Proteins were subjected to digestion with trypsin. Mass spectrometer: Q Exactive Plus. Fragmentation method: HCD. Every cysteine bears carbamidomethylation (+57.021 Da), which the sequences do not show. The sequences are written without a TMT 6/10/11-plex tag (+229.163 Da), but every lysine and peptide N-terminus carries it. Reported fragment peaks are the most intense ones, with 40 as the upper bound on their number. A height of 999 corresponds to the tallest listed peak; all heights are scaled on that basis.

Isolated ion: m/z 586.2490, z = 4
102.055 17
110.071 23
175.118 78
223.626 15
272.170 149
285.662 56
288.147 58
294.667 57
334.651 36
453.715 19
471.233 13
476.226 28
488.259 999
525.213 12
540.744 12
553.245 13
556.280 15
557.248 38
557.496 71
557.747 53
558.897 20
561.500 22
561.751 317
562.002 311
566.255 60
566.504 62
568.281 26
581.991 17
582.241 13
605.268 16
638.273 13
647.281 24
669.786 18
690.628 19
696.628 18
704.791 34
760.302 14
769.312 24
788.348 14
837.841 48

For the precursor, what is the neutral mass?
2340.967 Da, from (m/z − 1.00728) × 4.

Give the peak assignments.
175.118  y1
223.626  y3^2+
288.147  y4^2+
453.715  y7^2+
647.281  y10^2+
704.791  y11^2+
837.841  y13^2+
558.897  y13^3+
334.651  b3^2+
525.213  b6^2+
788.348  y6-NH3
638.273  y10-H2O^2+
285.662  b3-H3PO4^2+
476.226  b6-H3PO4^2+
540.744  b7-H3PO4^2+
605.268  b8-H3PO4^2+
669.786  b9-H3PO4^2+
760.302  b10-H2O^2+
561.751  p-H3PO4^4+
581.991  p-NH3^4+
102.055  imm E
110.071  imm H
562.002  p-H3PO4^4+ iso1
582.241  p-NH3^4+ iso1

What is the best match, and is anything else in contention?
RS(ph)DHEDEEETTEERDR [firm]

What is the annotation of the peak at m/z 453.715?
The peak at m/z 453.715 is the ion y7^2+, which here means the last 7 residues (TTEERDR), charge 2+.

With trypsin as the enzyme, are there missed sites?
2, located after R1 and R14.

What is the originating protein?
Uncharacterized protein acin1a isoform X1 (acin1a, A0A8M2BIJ9), residues 1504 to 1519.

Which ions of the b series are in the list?
b3 and b6.